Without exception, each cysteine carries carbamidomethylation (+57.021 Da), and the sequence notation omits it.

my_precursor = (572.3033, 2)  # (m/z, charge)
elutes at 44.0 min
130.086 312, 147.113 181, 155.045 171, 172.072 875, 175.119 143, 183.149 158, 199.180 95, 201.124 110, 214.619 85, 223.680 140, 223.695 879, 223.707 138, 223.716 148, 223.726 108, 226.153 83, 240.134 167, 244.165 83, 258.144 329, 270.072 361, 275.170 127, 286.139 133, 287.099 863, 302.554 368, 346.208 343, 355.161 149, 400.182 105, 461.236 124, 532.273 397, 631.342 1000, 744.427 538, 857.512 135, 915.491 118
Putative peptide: NGDLIVADAQK
Conf.: near certain, 99%
Calculated monoisotopic mass: 1142.5932 Da; Precursor mass error: -1.0 ppm; Backbone bonds with an ion: 9 of 10; Protein: Adipocyte plasma membrane-associated protein (KK1_031688, A0A151RVZ7); Protein positions: 143-153; Organism: Cajanus cajan; Residues the ladder does not order: N1-G2
Annotation:
130.086 312 "y1-NH3", 147.113 181 "y1", 155.045 171 "b2-NH3", 172.072 875 "b2", 175.119 143 "unknown", 183.149 158 "unknown", 199.180 95 "unknown", 201.124 110 "unknown", 214.619 85 "unknown", 223.680 140 "unknown", 223.695 879 "unknown", 223.707 138 "unknown", 223.716 148 "unknown", 223.726 108 "unknown", 226.153 83 "unknown", 240.134 167 "unknown", 244.165 83 "unknown", 258.144 329 "y2-NH3", 270.072 361 "b3-NH3", 275.170 127 "y2", 286.139 133 "internal-GDL", 287.099 863 "b3", 302.554 368 "unknown", 346.208 343 "y3", 355.161 149 "unknown", 400.182 105 "b4", 461.236 124 "y4", 532.273 397 "y5", 631.342 1000 "y6", 744.427 538 "y7", 857.512 135 "y8", 915.491 118 "unknown"

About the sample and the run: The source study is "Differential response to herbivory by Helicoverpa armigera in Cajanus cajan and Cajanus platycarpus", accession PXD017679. The sample analysed here came from Cajanus cajan. Recorded for this sample: material: leaf. The digestion used trypsin. Note that the instrument was Q Exactive HF.